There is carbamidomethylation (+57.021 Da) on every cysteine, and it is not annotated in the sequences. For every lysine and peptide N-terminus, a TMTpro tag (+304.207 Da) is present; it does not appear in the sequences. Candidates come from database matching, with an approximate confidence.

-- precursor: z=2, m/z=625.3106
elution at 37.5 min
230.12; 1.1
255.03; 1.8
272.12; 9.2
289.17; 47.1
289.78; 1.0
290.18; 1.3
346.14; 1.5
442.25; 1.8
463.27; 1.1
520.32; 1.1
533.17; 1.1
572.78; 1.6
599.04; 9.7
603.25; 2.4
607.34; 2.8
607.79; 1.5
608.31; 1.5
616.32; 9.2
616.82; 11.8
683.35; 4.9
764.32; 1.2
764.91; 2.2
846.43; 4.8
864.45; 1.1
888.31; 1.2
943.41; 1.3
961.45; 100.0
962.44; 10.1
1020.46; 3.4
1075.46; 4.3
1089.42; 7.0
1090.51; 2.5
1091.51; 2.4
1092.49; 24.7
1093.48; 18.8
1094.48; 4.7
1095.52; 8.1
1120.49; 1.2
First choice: GTGYYDNR
Probability correct: 0.99
Mods: only the fixed ones
Theoretical neutral mass: 1248.6060 Da
Share of listed intensity explained: 62%
Bonds covered: 6 of 7
Species: Streptomyces formicae
Measured neutral mass: 1248.607 Da
Ion assignments: 961.45 = b6, 289.17 = y2, 962.44 = b6+i, 616.32 = parent-H2O(2+), 272.12 = y2-NH3, 683.35 = b4, 846.43 = b5, 1075.46 = b7, 943.41 = b6-H2O, 463.27 = b2, 520.32 = b3

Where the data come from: Species sampled: Streptomyces formicae. Sample details: material: whole-cell biomass; medium: SFM agar; time: 5 days growth. Protease: trypsin. Instrument = Orbitrap Eclipse; fragmentation = CID. The fragment scans are low resolution (about ±0.5 m/z).